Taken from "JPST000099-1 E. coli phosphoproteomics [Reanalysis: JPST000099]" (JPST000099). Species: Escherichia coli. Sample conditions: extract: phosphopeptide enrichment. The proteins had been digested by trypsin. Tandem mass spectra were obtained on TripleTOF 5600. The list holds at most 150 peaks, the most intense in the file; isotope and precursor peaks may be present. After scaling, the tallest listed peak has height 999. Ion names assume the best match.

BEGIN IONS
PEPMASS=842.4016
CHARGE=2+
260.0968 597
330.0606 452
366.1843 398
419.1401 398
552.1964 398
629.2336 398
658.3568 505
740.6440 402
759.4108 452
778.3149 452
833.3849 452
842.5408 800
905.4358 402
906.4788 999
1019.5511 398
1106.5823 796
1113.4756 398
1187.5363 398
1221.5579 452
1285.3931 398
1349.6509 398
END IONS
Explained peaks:
| m/z | ion |
|---|---|
| 658.3568 | y6 |
| 759.4108 | y7 |
| 906.4788 | y8 |
| 1019.5511 | y9 |
| 1106.5823 | y10 |
| 1349.6509 | y12 |
| 1113.4756 | b10 |
| 833.3849 | prec-H2O^2+ |
Best hit: NGYQDSLFTSPEVAR
Confidence in the match: 0.99
Mods: none
Elemental formula: C73H110N20O26
Error: -0.8 ppm
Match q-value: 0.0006
Protein: Glucose-1-phosphatase (agp, P19926)
Location: 267-281
Protein's organism: Escherichia coli
Measured neutral mass: 1682.789 Da
Order taken from the database: N1-Y3, Q4-D5, P11-R15